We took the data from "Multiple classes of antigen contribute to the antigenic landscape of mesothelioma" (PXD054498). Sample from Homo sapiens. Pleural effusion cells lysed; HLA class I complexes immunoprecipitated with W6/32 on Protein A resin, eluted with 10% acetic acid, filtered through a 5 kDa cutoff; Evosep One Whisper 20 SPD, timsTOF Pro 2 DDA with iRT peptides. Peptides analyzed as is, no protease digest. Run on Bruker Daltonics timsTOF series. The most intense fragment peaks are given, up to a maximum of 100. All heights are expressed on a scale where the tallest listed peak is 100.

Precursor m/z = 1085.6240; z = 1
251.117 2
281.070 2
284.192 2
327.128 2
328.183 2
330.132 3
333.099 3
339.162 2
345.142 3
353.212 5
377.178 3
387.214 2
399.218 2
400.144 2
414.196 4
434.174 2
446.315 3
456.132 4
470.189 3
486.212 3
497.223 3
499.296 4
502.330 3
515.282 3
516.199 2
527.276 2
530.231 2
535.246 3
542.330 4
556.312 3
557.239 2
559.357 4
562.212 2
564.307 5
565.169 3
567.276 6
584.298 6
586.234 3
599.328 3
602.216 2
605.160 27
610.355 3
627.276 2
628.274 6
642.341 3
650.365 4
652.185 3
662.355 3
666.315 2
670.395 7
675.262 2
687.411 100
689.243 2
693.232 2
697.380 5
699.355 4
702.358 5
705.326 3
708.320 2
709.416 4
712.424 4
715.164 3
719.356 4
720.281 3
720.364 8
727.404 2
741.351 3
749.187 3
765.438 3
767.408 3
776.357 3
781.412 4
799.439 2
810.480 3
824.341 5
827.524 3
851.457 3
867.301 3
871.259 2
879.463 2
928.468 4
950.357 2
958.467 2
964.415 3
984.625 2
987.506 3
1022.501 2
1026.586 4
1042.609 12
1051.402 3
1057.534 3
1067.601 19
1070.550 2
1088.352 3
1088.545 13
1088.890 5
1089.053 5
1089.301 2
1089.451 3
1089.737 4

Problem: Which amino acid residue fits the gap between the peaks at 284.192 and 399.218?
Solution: The peaks are 115.026 apart, matching aspartate (D) with residue mass 115.027.

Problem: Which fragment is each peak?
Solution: y4 502.330 | y5 +G 559.357 | y6 +Q 687.411 | b3 +AVI 284.192 | b4 +D 399.218 | b5 +Q 527.276 | b6 +G 584.298 | b7 +L 697.380 | b8 +I 810.480 | y5-NH3 542.330 | y6-NH3 670.395 | b6-NH3 567.276 | a6 556.312 | p-H2O 1067.601 | int VID 328.183 | int IDQG 414.196

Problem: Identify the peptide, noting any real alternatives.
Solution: AVIDQGLITR - 99%

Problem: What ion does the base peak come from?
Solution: m/z 687.411 is due to y6, that is, the last 6 residues (QGLITR), charge 1+.

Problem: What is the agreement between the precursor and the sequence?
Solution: Referenced to the computed m/z of 1085.6313, the error is -6.8 ppm.

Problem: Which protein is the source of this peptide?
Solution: Uncharacterized protein C11orf98 (C11orf98, E9PRG8), residues 39 to 48.

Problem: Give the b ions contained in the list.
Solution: b3, b4, b5, b6, b7 and b8.